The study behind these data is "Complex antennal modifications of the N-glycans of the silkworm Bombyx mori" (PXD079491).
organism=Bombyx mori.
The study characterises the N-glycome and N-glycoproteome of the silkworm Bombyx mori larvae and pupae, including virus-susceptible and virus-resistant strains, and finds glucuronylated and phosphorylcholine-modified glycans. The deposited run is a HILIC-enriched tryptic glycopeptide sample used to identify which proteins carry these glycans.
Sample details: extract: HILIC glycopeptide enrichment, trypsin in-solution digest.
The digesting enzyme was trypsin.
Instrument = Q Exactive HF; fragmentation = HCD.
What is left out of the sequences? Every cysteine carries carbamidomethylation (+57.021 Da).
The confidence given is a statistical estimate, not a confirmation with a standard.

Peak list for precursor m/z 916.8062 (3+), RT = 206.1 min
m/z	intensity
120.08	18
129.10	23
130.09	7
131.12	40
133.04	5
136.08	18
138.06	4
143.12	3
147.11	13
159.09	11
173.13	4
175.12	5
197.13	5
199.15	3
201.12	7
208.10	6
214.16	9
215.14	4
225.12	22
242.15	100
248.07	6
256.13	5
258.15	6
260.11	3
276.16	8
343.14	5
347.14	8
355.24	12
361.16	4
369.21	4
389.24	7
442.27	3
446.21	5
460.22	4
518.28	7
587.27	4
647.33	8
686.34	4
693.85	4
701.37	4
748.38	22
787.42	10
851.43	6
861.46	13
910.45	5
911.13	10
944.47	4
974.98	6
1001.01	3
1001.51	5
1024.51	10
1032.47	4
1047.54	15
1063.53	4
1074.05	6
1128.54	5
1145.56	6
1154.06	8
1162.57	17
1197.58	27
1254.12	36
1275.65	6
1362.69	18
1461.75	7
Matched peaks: 129.10 [y1-18] | 130.09 [y1-17] | 133.04 [imm(C(cam))] | 147.11 [y1] | 159.09 [imm(W)] | 173.13 [int(IS-28)] | 197.13 [int(LT-18)] | 199.15 [int(VV)] | 201.12 [int(IS)] | 214.16 [a2] | 215.14 [int(LT)] | 225.12 [b2-17] | 242.15 [b2] | 248.07 [int(SC)] | 258.15 [y2-18] | 260.11 [int(CV)] | 276.16 [y2] | 343.14 [int(ISC-18)] | 347.14 [int(SCV)] | 355.24 [b3] | 361.16 [int(ISC)] | 389.24 [y3] | 442.27 [b4] | 446.21 [int(SCVV)] | 460.22 [int(ISCV)] | 518.28 [y4] | 647.33 [y5] | 693.85 [b12^2+] | 701.37 [b6] | 748.38 [y6] | 851.43 [b15^2+] | 861.46 [y7] | 910.45 [y15^2+] | 911.13 [parent-17^3+] | 944.47 [b16^2+] | 974.98 [y16^2+] | 1001.01 [b17^2+] | 1001.51 [b17^2+ isotope] | 1024.51 [y17^2+] | 1047.54 [y8] | 1074.05 [y18^2+] | 1154.06 [y19^2+] | 1162.57 [y9] | 1197.58 [y20^2+] | 1254.12 [y21^2+] | 1275.65 [y10] | 1362.69 [y11] | 1461.75 [y12]
Best hit: LQISCVVEDDKVSIDWLTEEIEK (99%)
Mods: only the fixed ones
Chemical formula: C120H194N28O43S
Monoisotopic mass: 2747.3575 Da
Intensity explained: 79%
Bond coverage: 19 of 22
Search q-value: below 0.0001
Residues whose order the peaks leave open: L1-Q2, D9-K11